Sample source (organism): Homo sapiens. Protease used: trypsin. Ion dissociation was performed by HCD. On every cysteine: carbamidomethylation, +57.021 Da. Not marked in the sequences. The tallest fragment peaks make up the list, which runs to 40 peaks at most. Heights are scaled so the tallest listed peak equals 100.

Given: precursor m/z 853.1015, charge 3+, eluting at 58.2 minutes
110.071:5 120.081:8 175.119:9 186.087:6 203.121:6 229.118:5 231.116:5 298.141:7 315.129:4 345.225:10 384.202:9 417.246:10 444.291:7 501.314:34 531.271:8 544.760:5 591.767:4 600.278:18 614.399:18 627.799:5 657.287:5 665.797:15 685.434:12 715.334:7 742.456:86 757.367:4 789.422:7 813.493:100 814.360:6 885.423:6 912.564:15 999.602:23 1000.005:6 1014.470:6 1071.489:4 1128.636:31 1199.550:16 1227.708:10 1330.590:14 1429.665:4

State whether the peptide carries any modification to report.
None.

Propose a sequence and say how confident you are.
VFHFPEQEGQMVESVAGALGVGLR
Confidence: 99%
Other contenders: none

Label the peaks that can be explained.
110.07 [imm. H], 120.08 [imm. F], 175.12 [y1], 186.09 [GQ internal], 203.12 [MV-CO internal], 229.12 [VE internal], 231.12 [MV internal], 315.13 [QEG internal], 345.23 [y3], 384.20 [b3], 444.29 [y4], 501.31 [y5], 531.27 [b4], 591.77 [b10-NH3²⁺], 600.28 [b10²⁺], 614.40 [y6], 657.29 [b11-NH3²⁺], 665.80 [b11²⁺], 685.43 [y7], 715.33 [b12²⁺], 742.46 [y8], 757.37 [b6], 813.49 [y9], 814.36 [b14-H2O²⁺], 885.42 [b7], 912.56 [y10], 999.60 [y11], 1014.47 [b8], 1071.49 [b9], 1128.64 [y12], 1199.55 [b10], 1227.71 [y13], 1330.59 [b11], 1429.67 [b12]